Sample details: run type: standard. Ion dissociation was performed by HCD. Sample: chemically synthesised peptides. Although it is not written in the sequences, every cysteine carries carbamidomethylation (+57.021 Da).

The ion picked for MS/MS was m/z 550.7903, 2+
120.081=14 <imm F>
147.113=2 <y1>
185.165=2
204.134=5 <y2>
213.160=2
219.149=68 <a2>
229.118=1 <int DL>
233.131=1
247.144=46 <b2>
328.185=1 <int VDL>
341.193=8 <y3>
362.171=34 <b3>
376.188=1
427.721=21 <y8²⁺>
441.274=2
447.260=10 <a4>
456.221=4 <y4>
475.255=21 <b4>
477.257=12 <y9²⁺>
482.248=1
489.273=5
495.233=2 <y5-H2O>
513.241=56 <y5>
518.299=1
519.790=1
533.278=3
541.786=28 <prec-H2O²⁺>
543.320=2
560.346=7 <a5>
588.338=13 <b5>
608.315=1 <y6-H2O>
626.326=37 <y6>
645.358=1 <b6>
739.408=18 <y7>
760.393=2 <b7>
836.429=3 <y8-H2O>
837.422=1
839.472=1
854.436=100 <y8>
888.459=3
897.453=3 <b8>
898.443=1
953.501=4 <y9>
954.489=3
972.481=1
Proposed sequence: FVDLLGDHGK (confident)
PTMs: none
Monoisotopic mass: 1099.5662 Da
Precursor error: -0.1 ppm
Explained intensity: 94%
Cleavages seen: 9 of 9
Order taken from the database: none